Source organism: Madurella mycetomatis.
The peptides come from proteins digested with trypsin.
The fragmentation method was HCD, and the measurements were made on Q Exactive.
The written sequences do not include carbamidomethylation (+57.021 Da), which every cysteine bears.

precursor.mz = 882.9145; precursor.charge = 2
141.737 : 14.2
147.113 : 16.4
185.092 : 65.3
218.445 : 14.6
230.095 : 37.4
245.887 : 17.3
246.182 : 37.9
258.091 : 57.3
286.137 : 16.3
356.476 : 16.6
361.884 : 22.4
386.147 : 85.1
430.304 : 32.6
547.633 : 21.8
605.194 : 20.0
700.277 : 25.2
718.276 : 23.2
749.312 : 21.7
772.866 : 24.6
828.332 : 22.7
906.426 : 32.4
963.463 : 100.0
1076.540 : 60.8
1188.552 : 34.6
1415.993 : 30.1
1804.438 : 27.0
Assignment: TTTPCQLGGCGSDAIVK [90%]
PTMs: only the fixed ones | Share of listed intensity explained: 61% | Cleavages seen: 5 of 16 | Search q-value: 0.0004 | Source protein: NADH-ubiquinone oxidoreductase 24 kDa subunit, mitochondrial (MMYC01_203252, A0A175W7J8) | Residues: 140-156 | Taxon: Madurella mycetomatis | Precursor neutral mass: 1763.814 Da | Cleavage: one end was not made by the enzyme
What each peak is: y1 (147.113) | b2-H2O (185.092) | PC-CO internal (230.095) | y2 (246.182) | PC internal (258.091) | b3-H2O (286.137) | PCQ internal (386.147) | y4 (430.304) | y15-H2O^2+ (772.866) | y10 (963.463) | y11 (1076.540)